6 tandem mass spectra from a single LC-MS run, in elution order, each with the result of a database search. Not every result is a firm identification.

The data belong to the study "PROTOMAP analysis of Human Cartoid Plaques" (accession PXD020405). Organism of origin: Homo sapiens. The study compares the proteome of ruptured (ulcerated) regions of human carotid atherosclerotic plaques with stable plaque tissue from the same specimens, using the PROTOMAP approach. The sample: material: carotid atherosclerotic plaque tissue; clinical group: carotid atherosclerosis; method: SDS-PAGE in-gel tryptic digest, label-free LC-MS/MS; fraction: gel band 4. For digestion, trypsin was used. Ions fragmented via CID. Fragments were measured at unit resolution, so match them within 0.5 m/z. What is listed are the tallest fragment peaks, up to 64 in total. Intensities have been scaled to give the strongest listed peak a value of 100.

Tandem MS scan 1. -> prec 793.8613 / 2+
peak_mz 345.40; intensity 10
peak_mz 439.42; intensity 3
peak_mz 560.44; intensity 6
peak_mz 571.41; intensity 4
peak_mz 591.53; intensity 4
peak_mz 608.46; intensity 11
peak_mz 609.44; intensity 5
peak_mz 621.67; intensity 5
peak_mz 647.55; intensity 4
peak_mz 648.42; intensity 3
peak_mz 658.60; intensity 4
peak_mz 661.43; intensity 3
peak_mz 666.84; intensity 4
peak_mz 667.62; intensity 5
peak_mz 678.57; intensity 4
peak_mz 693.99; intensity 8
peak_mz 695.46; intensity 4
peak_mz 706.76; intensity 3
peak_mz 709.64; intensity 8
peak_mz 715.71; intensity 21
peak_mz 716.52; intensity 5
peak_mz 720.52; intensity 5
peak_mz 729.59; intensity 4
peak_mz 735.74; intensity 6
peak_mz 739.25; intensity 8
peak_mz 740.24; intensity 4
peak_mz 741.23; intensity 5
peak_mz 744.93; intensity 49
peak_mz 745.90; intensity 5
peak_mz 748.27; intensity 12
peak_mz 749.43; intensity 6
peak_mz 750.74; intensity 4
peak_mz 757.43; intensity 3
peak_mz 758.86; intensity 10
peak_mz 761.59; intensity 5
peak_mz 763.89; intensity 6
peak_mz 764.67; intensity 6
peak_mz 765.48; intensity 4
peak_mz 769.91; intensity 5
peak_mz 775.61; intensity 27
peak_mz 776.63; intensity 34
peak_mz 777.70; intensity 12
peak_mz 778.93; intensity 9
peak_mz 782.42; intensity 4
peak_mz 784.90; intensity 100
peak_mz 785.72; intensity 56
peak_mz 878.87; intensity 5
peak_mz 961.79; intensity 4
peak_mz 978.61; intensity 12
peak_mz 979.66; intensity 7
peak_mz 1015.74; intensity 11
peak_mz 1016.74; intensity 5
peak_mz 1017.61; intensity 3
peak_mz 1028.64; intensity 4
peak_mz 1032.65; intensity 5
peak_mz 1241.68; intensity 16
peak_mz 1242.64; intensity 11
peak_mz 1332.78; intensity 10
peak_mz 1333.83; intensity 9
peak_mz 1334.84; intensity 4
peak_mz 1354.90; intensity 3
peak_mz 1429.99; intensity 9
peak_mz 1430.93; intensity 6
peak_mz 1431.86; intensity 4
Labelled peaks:
* 345.40 = y3
* 571.41 = y5
* 591.53 = b5-NH3
* 608.46 = b5
* 609.44 = b5 isotope
* 658.60 = y6
* 715.71 = y12++
* 978.61 = y8
* 979.66 = y8 isotope
* 1015.74 = b8
* 1016.74 = b8 isotope
* 1241.68 = b10
* 1242.64 = b10 isotope
* 1332.78 = y11
* 1333.83 = y11 isotope
* 1354.90 = b11
* 1429.99 = y12
* 1430.93 = y12 isotope
Proposed peptides: {"RPPQEC(+57.02)C(+57.02)SPELGR picked at isotope +1": "likely, 75%", "RPPQ(+0.98)EC(+57.02)C(+57.02)SPELGR": "unlikely, 10%"}
Deamidation and a 13C precursor both add about 1 Da.

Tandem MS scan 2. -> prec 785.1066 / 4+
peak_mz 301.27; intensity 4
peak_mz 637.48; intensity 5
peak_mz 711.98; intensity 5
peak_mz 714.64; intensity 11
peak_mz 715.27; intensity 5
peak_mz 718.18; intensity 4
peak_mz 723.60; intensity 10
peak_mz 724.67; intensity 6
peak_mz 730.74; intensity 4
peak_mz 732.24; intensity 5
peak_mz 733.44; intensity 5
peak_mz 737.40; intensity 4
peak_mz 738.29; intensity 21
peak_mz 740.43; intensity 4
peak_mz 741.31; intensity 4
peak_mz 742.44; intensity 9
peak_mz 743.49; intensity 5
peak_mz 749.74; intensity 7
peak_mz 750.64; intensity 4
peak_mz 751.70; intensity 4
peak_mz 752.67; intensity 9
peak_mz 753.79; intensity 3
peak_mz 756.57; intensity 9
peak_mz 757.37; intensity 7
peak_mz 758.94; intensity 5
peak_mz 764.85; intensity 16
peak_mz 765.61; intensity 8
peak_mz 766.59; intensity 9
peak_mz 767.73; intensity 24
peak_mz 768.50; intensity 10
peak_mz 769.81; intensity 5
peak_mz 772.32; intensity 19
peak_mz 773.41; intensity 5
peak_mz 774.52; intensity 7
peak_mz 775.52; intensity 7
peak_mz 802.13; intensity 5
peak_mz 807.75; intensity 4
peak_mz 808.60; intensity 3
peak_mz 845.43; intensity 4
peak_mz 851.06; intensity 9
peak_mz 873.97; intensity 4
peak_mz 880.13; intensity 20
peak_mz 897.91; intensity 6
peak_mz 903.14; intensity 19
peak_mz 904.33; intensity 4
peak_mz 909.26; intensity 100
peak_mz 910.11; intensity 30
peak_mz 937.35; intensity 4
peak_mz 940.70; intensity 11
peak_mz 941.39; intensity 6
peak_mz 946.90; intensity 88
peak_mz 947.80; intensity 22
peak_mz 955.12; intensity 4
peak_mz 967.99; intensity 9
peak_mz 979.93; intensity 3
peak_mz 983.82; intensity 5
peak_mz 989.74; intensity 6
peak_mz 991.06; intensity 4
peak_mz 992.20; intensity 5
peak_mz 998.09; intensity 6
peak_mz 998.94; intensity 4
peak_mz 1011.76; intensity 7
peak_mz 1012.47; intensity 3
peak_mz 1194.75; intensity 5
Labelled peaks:
* 637.48 = y5
* 764.85 = y19+++
* 845.43 = b8
* 851.06 = y21+++
* 880.13 = y22+++
* 946.90 = y24+++
Proposed peptides: {"NGQISSEEPKQEEEREQGSDEISHHEK picked at isotope +1": "possible, 45%", "N(+0.98)GQISSEEPKQEEEREQGSDEISHHEK": "unlikely, 30%"}

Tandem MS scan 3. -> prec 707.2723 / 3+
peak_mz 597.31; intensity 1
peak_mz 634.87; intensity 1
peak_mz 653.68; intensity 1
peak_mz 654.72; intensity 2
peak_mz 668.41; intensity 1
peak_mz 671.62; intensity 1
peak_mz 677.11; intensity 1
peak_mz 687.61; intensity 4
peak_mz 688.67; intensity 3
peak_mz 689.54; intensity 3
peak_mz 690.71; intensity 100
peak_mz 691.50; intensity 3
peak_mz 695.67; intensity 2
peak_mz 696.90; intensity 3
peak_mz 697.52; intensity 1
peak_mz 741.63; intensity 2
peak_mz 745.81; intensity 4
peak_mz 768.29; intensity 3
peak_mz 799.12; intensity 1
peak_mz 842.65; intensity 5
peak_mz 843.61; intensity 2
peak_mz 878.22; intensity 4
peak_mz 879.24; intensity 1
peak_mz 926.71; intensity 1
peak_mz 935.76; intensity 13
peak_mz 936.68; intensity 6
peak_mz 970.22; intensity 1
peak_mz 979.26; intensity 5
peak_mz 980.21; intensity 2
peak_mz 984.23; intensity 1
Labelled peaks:
* 741.63 = y12++
* 842.65 = y14++
* 878.22 = y15++
* 935.76 = y16++
Proposed peptides: {"YSDASDC(+57.02)HGEDSQAFC(+57.02)E(+14.02)K": "possible, 60%", "YSDASDC(+57.02)HGE(+14.02)DSQAFC(+57.02)EK": "unlikely, 10%", "YSDASD(+14.02)C(+57.02)HGEDSQAFC(+57.02)EK": "unlikely, 10%"}
The fragments leave the site open.

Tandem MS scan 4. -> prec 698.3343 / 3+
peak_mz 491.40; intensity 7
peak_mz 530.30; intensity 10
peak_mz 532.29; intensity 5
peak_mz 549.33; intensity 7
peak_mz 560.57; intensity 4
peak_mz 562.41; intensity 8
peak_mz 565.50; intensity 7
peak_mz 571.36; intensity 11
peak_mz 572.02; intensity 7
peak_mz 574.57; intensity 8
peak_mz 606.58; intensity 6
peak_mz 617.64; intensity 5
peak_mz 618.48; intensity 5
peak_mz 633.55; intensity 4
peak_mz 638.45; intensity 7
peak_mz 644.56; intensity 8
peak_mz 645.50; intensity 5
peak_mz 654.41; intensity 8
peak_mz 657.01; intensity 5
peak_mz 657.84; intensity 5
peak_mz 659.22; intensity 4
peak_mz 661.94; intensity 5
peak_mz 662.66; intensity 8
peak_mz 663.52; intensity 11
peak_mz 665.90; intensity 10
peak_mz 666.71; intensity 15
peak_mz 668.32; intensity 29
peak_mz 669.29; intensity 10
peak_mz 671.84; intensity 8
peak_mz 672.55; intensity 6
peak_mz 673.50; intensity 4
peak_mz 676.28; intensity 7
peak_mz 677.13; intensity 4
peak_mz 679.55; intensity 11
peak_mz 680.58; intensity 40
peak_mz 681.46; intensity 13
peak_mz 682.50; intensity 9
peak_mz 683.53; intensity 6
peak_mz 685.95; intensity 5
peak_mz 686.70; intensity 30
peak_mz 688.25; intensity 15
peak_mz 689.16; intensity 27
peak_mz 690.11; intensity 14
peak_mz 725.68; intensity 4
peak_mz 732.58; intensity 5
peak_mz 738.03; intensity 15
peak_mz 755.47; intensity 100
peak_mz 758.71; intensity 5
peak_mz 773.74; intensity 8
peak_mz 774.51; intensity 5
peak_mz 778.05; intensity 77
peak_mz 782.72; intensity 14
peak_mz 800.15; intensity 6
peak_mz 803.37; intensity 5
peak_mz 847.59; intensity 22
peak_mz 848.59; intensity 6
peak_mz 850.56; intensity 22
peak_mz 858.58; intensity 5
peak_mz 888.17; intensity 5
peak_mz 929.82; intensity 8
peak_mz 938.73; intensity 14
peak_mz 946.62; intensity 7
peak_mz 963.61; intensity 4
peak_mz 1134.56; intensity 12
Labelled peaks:
* 530.30 = y5
* 574.57 = b9++
* 654.41 = b5-H2O
* 782.72 = b13++
* 858.58 = b7
* 938.73 = b16++
Proposed peptides: {"C(+57.02)REILSVDC(+71.04)STNNPSQAK": "probable, 85%"}
Mods: carbamidomethylation on C1 and propionamide on C9 | Precursor error: +6.4 ppm | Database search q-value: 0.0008 | Order not shown by the fragments: C1-V7, D8-C9, S10-N13, P14-Q16, A17-K18

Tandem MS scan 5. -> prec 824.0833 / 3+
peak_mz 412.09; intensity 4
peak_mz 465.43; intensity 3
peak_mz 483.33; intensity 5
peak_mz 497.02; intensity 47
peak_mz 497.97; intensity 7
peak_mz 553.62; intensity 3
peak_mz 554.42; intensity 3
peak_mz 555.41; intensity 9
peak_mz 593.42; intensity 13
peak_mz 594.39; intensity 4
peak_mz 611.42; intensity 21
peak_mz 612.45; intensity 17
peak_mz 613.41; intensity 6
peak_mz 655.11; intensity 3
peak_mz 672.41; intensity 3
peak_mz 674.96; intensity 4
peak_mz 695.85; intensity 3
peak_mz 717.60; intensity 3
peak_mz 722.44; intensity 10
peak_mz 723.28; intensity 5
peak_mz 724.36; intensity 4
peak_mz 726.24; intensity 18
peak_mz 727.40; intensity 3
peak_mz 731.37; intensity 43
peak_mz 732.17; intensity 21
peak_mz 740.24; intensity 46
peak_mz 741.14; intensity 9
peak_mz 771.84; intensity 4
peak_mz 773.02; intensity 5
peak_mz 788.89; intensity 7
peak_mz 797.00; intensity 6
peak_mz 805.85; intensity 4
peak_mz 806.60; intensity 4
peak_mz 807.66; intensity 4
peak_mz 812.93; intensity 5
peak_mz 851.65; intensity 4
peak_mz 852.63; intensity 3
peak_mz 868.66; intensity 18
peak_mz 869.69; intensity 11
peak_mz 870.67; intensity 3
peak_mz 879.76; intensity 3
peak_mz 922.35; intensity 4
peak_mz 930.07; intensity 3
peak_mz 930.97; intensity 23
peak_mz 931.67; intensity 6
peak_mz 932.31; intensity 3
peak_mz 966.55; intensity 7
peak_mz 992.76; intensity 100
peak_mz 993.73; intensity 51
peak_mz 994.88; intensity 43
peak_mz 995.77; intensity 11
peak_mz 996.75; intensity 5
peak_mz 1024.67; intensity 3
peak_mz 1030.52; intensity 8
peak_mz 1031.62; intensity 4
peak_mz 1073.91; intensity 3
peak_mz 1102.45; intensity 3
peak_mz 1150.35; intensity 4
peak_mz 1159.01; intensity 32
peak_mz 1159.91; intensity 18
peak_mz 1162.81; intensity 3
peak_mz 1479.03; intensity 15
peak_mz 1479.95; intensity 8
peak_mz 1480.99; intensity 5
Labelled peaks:
* 483.33 = b6
* 497.02 = y10++
* 553.62 = y11++
* 555.41 = y5
* 593.42 = b8-H2O
* 611.42 = b8
* 612.45 = y6
* 613.41 = y6 isotope
* 655.11 = b15++
* 740.24 = b17++
* 930.07 = b21++
* 930.97 = y19++
* 992.76 = y10
* 993.73 = y10 isotope
* 1024.67 = b12
* 1073.91 = y23++
* 1159.01 = y25++
* 1162.81 = y12
* 1479.03 = b17
* 1479.95 = b17 isotope
Proposed peptides: {"GPP(+15.99)GSAGAP(+15.99)GKDGLNGLP(+15.99)GPIGPP(+15.99)GP(+15.99)R": "unlikely, 30%", "GPP(+15.99)GSAGAP(+15.99)GKDGLNGLP(+15.99)GPIGP(+15.99)P(+15.99)GPR": "unlikely, 30%"}
The fragments leave the site open.

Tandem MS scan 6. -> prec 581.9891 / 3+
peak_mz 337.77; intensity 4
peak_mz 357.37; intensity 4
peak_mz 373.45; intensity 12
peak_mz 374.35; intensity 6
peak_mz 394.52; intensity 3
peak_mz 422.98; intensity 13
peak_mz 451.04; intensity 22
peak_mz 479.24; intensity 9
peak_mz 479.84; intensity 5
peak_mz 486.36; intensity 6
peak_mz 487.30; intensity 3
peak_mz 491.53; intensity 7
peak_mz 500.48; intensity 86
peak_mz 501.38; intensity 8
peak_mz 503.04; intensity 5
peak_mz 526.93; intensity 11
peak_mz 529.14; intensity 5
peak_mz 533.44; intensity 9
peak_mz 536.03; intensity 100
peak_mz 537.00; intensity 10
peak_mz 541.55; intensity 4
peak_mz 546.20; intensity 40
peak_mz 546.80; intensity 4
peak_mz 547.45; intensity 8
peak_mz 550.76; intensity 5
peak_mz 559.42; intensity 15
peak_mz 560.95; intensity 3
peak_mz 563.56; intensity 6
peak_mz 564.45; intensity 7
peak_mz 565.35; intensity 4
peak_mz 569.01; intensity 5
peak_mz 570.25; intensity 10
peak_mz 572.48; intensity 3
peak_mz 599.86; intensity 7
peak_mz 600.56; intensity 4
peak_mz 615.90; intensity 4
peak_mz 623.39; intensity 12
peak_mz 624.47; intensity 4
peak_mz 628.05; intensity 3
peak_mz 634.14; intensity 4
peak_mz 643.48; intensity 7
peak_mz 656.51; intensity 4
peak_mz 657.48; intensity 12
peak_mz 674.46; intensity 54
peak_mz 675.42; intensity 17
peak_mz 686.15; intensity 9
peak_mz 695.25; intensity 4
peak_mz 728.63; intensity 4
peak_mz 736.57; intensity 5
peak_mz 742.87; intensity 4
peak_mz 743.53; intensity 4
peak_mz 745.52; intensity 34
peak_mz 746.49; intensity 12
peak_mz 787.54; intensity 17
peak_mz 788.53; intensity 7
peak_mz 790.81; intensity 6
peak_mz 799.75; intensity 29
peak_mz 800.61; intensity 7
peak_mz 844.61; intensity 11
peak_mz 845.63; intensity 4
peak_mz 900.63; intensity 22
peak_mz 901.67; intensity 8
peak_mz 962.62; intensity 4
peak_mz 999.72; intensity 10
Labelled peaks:
* 373.45 = y7++
* 422.98 = y8++
* 451.04 = b8++
* 479.24 = y9++
* 486.36 = b4
* 500.48 = b9++
* 526.93 = b10-H2O++
* 536.03 = b10++
* 559.42 = a5
* 657.48 = b12++ or y6-NH3
* 674.46 = y6
* 675.42 = y6 isotope
* 686.15 = b13++
* 745.52 = y7
* 746.49 = y7 isotope
* 787.54 = b7
* 788.53 = b7 isotope
* 799.75 = b15++
* 844.61 = y8
* 845.63 = y8 isotope
* 900.63 = b8
* 901.67 = b8 isotope
* 999.72 = b9
Proposed peptides: {"DLKETTVLVAQN(+0.98)GNIK": "probable, 95%"}
Mods: deamidation on N12 | Precursor error: +2.3 ppm | Order not shown by the fragments: D1-E4, T5-V7, Q11-G13, N14-I15